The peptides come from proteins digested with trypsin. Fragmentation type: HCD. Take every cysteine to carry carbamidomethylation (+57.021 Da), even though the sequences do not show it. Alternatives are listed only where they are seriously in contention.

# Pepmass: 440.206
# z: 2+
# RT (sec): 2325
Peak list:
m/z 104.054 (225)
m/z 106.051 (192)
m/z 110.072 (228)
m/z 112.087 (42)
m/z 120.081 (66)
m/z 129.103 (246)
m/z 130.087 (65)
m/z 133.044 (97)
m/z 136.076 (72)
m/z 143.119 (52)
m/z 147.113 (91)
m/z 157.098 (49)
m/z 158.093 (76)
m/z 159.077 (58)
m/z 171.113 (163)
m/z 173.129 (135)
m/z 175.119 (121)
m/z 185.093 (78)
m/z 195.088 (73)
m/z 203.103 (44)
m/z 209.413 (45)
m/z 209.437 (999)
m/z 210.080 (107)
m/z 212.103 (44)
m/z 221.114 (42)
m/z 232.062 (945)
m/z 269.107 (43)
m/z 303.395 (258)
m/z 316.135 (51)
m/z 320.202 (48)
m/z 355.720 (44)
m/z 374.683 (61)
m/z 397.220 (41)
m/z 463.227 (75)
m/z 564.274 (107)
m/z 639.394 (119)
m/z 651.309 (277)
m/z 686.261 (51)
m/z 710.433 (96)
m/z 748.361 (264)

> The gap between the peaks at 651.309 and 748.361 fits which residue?
Observed 97.052, residue mass 97.053, matched to proline (P).

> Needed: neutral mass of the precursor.
With 1.00728 as the proton mass, (m/z − 1.00728) × 2 = 878.397 Da.

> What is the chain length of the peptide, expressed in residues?
9 residues long.

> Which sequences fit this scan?
MPSTSGSGR
How sure: 0.99

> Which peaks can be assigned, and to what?
| m/z | ion |
|---|---|
| 104.05 | imm. M |
| 112.09 | imm. R-NH3 |
| 158.09 | y1-NH3 |
| 175.12 | y1 |
| 316.14 | b3 |
| 374.68 | y8++ |
| 463.23 | y5 |
| 564.27 | y6 |
| 651.31 | y7 |
| 748.36 | y8 |

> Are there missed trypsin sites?
No missed sites.

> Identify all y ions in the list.
y1, y5, y6, y7 and y8.

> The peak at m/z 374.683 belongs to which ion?
m/z 374.683 is assigned as y8++, that is, the last 8 residues (PSTSGSGR), charge 2+.